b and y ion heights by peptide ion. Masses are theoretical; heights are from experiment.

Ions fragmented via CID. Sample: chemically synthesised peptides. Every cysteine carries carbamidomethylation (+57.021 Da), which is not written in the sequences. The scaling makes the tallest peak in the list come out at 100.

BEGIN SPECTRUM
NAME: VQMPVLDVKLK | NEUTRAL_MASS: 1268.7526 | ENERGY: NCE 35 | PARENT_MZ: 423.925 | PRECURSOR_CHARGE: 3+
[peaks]
	228.134  13 b2
	244.184  4 y4^2
	301.697  2 y5^2
	358.239  3 y6^2
	359.175  4 b3
	388.292  2 y3
	456.228  13 b4
	487.360  2 y4
	521.820  100 y9^2
	555.296  5 b5
	585.849  6 y10^2
	602.387  6 y5
	715.471  3 y6
	783.407  1 b7
	911.592  2 y8
END SPECTRUM

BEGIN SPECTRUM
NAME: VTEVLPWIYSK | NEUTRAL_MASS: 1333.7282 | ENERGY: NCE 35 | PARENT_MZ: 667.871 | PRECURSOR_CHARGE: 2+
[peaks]
	201.123  2 b2
	234.145  2 y2
	330.166  7 b3
	397.208  13 y3
	429.234  15 b4
	510.292  2 y4
	542.318  45 b5
	567.813  8 y9^2
	618.337  5 y10^2
	639.371  6 b6
	696.372  1 y5
	793.424  100 y6
	825.451  2 b7
	906.508  38 y7
	938.535  8 b8
	1005.577  16 y8
	1101.598  5 b9
	1134.619  19 y9
	1188.630  1 b10
END SPECTRUM

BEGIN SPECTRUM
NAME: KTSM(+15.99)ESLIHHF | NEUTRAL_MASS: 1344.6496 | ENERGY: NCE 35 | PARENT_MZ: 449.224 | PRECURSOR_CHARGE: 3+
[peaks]
	166.086  28 y1
	220.606  2 y3^2
	277.148  13 y4^2
	297.134  1 b5^2
	303.145  8 y2
	317.182  2 b3
	333.690  4 y5^2
	340.650  3 b6^2
	377.206  8 y6^2
	397.192  3 b7^2
	440.204  64 y3
	441.727  2 y7^2
	464.217  2 b4
	515.245  2 y8^2
	522.263  3 b9^2
	553.288  23 y4
	558.761  6 y9^2
	590.793  100 b10^2
	593.260  6 b5
	609.285  25 y10^2
	666.372  8 y5
	680.292  5 b6
	753.404  2 y6
	793.376  5 b7
END SPECTRUM

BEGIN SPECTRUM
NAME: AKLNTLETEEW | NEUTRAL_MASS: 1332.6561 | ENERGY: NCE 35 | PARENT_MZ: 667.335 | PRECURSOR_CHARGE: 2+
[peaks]
	200.139  4 b2
	205.097  31 y1
	313.223  2 b3
	334.140  17 y2
	427.266  4 b4
	463.182  11 y3
	500.769  4 b9^2
	528.314  22 b5
	564.230  56 y4
	565.290  50 b10^2
	631.817  15 y10^2
	641.398  63 b6
	693.273  43 y5
	770.441  54 b7
	806.357  11 y6
	871.488  19 b8
	907.404  13 y7
	1000.531  44 b9
	1021.447  4 y8
	1129.573  100 b10
	1134.531  9 y9
END SPECTRUM

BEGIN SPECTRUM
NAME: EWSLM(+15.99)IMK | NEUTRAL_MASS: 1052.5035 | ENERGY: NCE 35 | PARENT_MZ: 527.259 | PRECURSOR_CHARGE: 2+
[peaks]
	269.640  5 y4^2
	278.153  20 y2
	316.129  5 b2
	369.698  10 y6^2
	391.237  65 y3
	403.161  5 b3
	462.738  20 y7^2
	538.273  100 y4
	651.357  25 y5
	738.389  40 y6
	907.405  10 b7
END SPECTRUM

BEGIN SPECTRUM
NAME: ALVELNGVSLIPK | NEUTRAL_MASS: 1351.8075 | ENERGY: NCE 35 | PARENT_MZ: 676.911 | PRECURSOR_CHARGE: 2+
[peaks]
	244.166  100 y2
	284.197  14 b3
	357.250  39 y3
	413.239  28 b4
	414.253  4 y8^2
	470.334  8 y4
	526.324  51 b5
	535.316  4 y10^2
	557.366  54 y5
	640.366  1 b6
	641.392  8 y12^2
	656.434  17 y6
	713.456  10 y7
	796.456  6 b8
	827.499  7 y8
	940.583  3 y9
	996.572  8 b10
	1069.625  3 y10
	1109.656  75 b11
END SPECTRUM

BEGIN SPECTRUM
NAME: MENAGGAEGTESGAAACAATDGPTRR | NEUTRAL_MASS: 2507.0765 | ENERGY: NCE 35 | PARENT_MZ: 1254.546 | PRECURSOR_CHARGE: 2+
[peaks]
	586.342  100 y5
	701.369  1 y6
	731.347  5 y15^2
	760.293  2 b8
	846.392  1 y17^2
	874.903  27 y18^2
	939.424  1 y19^2
	974.943  2 y20^2
	1003.453  4 y21^2
	1031.964  4 y22^2
	1047.405  2 b11
	1067.483  4 y23^2
	1124.504  27 y24^2
	1134.437  2 b12
	1175.559  2 y11
	1189.025  2 y25^2
	1191.458  3 b13
	1246.596  2 y12
	1262.495  3 b14
	1317.633  2 y13
	1333.532  5 b15
	1404.570  6 b16
	1461.686  4 y15
	1564.600  2 b17
	1635.637  2 b18
	1706.674  2 b19
	1807.722  1 b20
	1922.749  35 b21
END SPECTRUM

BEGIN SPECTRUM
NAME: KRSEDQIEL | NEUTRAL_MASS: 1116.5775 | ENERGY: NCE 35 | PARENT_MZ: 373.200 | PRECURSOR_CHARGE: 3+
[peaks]
	132.102  8 y1
	261.145  1 y2
	308.656  3 b5^2
	429.227  12 b7^2
	493.749  100 b8^2
	502.287  1 y4
END SPECTRUM

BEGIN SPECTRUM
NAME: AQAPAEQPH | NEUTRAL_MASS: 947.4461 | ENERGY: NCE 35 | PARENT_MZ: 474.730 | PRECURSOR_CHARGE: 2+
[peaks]
	156.077  1 y1
	200.103  43 b2
	253.130  5 y2
	271.140  52 b3
	339.664  4 y6^2
	375.182  21 y7^2
	381.188  4 y3
	439.230  4 b5
	510.231  2 y4
	568.273  5 b6
	581.268  2 y5
	678.321  100 y6
	696.331  4 b7
	749.358  57 y7
END SPECTRUM

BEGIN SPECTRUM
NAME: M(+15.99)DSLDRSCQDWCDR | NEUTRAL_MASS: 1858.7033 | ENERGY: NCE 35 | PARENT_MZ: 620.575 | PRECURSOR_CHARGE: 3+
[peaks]
	263.070  23 b2
	290.146  4 y2
	318.632  1 y4^2
	350.102  7 b3
	367.661  3 b6^2
	376.145  3 y5^2
	411.177  1 b7^2
	440.174  3 y6^2
	450.177  27 y3
	463.186  4 b4
	491.192  15 b8^2
	520.190  7 y7^2
	555.221  12 b9^2
	563.706  8 y8^2
	578.213  7 b5
	612.735  35 b10^2
	636.256  34 y4
	641.756  9 y9^2
	699.270  49 y10^2
	705.774  3 b11^2
	734.314  5 b6
	751.283  30 y5
	755.812  34 y11^2
	785.790  4 b12^2
	799.328  100 y12^2
	821.346  4 b7
	843.303  5 b13^2
	856.841  28 y13^2
	879.341  15 y6
	981.376  4 b8
	1039.372  1 y7
	1109.435  3 b9
	1126.404  1 y8
	1224.462  1 b10
END SPECTRUM

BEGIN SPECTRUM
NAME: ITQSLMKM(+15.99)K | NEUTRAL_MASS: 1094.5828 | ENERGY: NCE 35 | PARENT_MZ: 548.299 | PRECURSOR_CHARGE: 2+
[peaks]
	215.139  11 b2
	294.148  14 y2
	422.243  14 y3
	430.230  7 b4
	441.233  50 y7^2
	475.246  4 b8^2
	491.757  100 y8^2
	553.284  11 y4
	666.368  14 y5
	674.354  7 b6
	753.400  46 y6
	802.449  7 b7
	881.458  32 y7
	949.485  11 b8
	982.506  4 y8
END SPECTRUM

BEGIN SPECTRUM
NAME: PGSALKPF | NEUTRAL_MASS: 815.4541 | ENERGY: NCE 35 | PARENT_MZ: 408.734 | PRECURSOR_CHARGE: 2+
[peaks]
	155.081  24 b2
	166.086  29 y1
	242.114  21 b3
	252.663  3 y4^2
	263.139  100 y2
	277.668  2 b6^2
	313.151  19 b4
	326.195  22 b7^2
	360.208  3 y7^2
	391.234  49 y3
	426.235  35 b5
	504.318  22 y4
	554.330  43 b6
	575.355  15 y5
	651.382  14 b7
	662.387  41 y6
	719.409  39 y7
END SPECTRUM